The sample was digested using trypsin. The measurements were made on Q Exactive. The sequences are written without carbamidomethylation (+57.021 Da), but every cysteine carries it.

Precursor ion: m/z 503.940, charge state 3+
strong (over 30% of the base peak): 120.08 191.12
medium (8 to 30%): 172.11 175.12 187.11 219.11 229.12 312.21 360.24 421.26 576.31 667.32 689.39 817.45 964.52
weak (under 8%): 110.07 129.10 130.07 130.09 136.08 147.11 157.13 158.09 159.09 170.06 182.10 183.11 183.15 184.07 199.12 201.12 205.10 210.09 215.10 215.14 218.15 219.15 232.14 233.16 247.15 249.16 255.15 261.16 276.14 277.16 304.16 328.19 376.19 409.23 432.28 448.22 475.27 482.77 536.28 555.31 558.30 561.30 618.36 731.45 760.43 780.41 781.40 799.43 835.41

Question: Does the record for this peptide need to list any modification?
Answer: None.

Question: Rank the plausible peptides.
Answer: AFLDVFGALTDGRK
Confidence in the match: high

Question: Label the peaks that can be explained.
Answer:
120.08: imm(F)
129.10: y1-H2O
130.09: y1-NH3
147.11: y1
187.11: internal DV-CO
191.12: a2
201.12: internal LD-CO
205.10: internal FG
215.10: internal DV
219.11: b2
219.15: internal VF-CO
229.12: internal LD
233.16: internal FL-CO
247.15: internal VF
261.16: internal FL
276.14: internal FGA
304.16: internal VFG
328.19: internal LDV
360.24: y3
376.19: internal FLD
409.23: y8 2+
475.27: y4
482.77: y9 2+
558.30: y5-H2O
576.31: y5
689.39: y6
760.43: y7
817.45: y8
964.52: y9

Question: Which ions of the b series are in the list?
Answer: b2.